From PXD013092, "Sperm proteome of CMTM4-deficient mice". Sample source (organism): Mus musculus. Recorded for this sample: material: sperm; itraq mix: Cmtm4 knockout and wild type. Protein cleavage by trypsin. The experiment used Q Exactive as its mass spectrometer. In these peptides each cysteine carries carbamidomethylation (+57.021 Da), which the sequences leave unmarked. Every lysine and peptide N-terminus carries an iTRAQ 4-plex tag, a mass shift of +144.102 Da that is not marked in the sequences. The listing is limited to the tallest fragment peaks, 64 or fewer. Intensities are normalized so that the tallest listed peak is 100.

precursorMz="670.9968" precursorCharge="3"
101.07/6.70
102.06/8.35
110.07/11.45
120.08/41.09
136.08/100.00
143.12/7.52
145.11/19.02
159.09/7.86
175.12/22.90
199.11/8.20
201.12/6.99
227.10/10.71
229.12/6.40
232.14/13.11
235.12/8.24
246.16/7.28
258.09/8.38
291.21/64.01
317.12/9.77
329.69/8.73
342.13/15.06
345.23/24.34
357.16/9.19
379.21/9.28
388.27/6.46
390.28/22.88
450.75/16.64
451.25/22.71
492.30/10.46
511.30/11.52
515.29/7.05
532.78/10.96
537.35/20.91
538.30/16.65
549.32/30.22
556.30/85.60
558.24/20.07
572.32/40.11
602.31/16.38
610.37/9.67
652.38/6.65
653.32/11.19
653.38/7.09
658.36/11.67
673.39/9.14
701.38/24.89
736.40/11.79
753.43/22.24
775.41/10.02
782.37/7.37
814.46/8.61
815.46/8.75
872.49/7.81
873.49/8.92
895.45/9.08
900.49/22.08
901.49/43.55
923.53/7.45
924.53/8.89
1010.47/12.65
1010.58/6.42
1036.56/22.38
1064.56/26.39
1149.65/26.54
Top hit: SFLGPEPEDLEDLYSR
Certainty: very high
Elemental formula: C87[13C]3H135N20[15N]O31; Calculated monoisotopic mass: 2009.9704 Da; Error: -0.9 ppm; Matched intensity: 29%; Bond coverage: 10 of 15; Protein: 26S proteasome regulatory subunit 6B (Psmc4, P54775); Precursor neutral mass: 2009.969 Da; Residues whose order the peaks leave open: P5-E6, P7-D9, L13-S15
Fragment annotation:
* 175.12 = y1+ +R
* 538.30 = y4+ +LYS
* 653.32 = y5+ +D
* 782.37 = y6+ +E
* 895.45 = y7+ +L
* 232.14 = b1+ +S
* 379.21 = b2+ +F
* 492.30 = b3+ +L
* 549.32 = b4+ +G
* 775.41 = b6+ +PE
* 342.13 = internal PED
* 102.06 = E immonium
* 120.08 = F immonium
* 136.08 = Y immonium
* 145.11 = cleaved tag